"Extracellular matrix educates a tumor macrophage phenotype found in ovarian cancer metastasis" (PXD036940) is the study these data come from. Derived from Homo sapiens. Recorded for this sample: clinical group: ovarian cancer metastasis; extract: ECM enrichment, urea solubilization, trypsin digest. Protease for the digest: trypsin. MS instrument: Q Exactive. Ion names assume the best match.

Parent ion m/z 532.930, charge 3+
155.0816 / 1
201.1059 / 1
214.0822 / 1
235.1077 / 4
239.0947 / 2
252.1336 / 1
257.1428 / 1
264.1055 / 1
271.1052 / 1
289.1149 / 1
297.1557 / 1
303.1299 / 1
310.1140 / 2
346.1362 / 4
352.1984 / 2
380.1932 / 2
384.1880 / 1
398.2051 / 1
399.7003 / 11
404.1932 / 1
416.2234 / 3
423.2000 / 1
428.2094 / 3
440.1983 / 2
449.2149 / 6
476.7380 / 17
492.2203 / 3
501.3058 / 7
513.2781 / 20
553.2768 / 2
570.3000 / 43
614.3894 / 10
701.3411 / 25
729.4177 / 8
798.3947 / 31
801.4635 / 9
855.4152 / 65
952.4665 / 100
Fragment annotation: y10 952.4665 | y9 855.4152 | y6 570.3000 | y8 798.3947 | y7 701.3411 | y5 513.2781 | y10^2 476.7380 | y8^2 399.7003 | b4 346.1362 | y4 416.2234 | y9^2 428.2094 | PGPMG internal 440.1983 | y6-NH3 553.2768 | b2-H2O 214.0822 | PG internal 155.0816 | b3-H2O 271.1052 | PGP internal 252.1336 | y5^2 257.1428 | b3 289.1149
Ranking:
- (carb)-STGGISVPGPMGPSGPR: high
Mods: carbamylation on the N-terminus | Formula: C66H109N21O23S | Matched intensity: 84% | Backbone bonds with an ion: 9 of 16 | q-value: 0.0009 | From protein: Collagen alpha-1(I) chain (COL1A1, P02452) | Location: 171-187 | Precursor neutral mass: 1595.768 Da | Residues whose order the peaks leave open: S1-G3, I5-V7, S14-R17